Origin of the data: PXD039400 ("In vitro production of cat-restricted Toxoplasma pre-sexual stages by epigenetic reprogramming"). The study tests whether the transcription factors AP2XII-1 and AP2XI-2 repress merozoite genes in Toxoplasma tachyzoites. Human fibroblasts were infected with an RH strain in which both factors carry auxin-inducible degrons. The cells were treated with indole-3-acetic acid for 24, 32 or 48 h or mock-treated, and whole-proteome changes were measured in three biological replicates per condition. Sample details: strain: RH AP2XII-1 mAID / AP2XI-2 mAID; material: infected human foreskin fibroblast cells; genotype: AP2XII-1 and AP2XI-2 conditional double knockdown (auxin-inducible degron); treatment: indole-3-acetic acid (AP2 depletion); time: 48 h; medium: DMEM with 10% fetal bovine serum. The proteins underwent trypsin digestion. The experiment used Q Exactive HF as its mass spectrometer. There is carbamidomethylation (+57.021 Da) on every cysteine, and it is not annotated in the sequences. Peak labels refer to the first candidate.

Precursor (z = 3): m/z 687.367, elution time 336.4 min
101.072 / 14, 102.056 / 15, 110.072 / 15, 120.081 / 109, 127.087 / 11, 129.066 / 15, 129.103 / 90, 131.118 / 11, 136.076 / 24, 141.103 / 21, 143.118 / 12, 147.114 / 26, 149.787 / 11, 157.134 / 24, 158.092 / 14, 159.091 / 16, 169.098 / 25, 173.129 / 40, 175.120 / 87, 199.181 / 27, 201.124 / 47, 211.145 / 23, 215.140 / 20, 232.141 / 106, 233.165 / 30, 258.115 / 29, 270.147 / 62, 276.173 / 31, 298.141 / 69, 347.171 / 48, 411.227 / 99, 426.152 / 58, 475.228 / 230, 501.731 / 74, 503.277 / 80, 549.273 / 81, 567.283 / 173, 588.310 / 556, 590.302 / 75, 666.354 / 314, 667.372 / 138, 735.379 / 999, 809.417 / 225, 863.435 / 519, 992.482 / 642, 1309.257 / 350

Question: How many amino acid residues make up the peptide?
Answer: The peptide has 18 residues.

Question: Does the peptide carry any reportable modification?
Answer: No, none to report.

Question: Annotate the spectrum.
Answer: 175.120: y(1) +R | 232.141: y(2) +G | 347.171: y(3) +D | 475.228: y(4) +Q | 588.310: y(5) +I | 735.379: y(6) +F | 863.435: y(7) +Q | 992.482: y(8) +E | 276.173: b(2) +FK | 158.092: y(1)-17 | 141.103: int. PA-28 | 169.098: int. PA | 270.147: int. PAT | 298.141: int. PAE | 411.227: int. PAEL | 567.283: int. PATPAE | 101.072: imm. Q | 102.056: imm. E | 120.081: imm. F

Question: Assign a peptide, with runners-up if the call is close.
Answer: FKPATPAELLEQFIQDGR, probability 99%

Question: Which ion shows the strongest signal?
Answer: The ion observed at m/z 735.379 is y(6). It represents the last 6 residues (FIQDGR), charge 1+.